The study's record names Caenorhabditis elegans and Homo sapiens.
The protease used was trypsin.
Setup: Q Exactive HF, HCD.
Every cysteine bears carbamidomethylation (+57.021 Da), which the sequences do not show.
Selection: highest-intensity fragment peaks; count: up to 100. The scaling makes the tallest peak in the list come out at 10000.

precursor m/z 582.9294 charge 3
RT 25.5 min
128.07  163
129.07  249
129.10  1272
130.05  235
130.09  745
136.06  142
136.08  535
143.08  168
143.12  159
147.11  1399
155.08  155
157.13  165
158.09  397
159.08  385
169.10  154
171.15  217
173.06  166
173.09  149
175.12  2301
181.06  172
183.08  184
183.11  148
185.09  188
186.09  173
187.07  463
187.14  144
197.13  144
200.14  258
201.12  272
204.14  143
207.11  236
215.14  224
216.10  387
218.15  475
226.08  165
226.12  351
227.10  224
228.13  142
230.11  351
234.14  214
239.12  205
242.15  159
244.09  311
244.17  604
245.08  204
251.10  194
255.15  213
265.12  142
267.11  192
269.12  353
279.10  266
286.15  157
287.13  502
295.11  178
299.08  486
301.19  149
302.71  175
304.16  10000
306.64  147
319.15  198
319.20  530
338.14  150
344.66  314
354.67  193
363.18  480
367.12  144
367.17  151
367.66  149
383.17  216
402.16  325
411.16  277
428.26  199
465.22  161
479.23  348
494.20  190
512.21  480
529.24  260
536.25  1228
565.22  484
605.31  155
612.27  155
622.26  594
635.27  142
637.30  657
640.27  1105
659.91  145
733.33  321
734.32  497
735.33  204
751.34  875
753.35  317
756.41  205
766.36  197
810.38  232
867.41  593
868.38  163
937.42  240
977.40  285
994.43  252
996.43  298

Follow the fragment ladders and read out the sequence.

The precursor, m/z 582.9294 with charge state 3+, has neutral mass 1745.766 Da.

y ladder from the C-terminus, baseline water + proton = 19.018:
y1 147.11: +128.09 = K
y2 218.15: +71.04 = A
y3 319.20: +101.05 = T
y4 479.23: +160.03 = C(+57.02)
y5 536.25: +57.02 = G
y6 637.30: +101.05 = T
y7 751.34: +114.04 = N
y ion 937.42: +186.08 = a gap that fits W, or A + D, or E + G (order open)
y ion 994.43: +57.01 = G
Intact peptide (MH+) less the final y ion: 752.34 = a stretch of undetermined residues

b-ion series, N-terminus onward, starting at 1.007 (a proton):
b2 173.06: +172.05 = a gap that fits D + G (order open)
b4 411.16: +238.10 = a gap that fits H + T (order open)
b5 512.21: +101.05 = T
b6 640.27: +128.06 = Q
b7 753.35: +113.08 = L/I
b8 810.38: +57.03 = G
b9 867.41: +57.03 = G

Joining the ladders at b 867.41 and y 751.34: 129.03 = E

These singly charged ions give only part of the sequence: (172.05 Da)(238.10 Da)TQLGGENTGCTAK. L is written for L/I.

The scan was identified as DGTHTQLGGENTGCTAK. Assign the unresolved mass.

Gap 172.05 -> DG (172.048)
Gap 238.10 -> TH (238.107)
Whole peptide: calculated 1745.764 Da, measured 1745.766.

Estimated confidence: very strong
Fragment ions:
129.10: y1-H2O
130.09: y1-NH3
147.11: y1
173.06: b2
200.14: y2-H2O
201.12: y2-NH3
218.15: y2
226.08: int. GGE-H2O
228.13: int. LGG
244.09: int. GGE
301.19: y3-H2O
319.15: y6++
319.20: y3
367.17: y7-H2O++
367.66: y7-NH3++
383.17: a4
402.16: int. GENT
411.16: b4
479.23: y4
494.20: b5-H2O
512.21: b5
536.25: y5
612.27: a6
622.26: b6-H2O
637.30: y6
640.27: b6
733.33: y7-H2O
734.32: y7-NH3
735.33: b7-H2O
751.34: y7
753.35: b7
810.38: b8
867.41: b9
937.42: y9
977.40: y10-NH3
994.43: y10
996.43: b10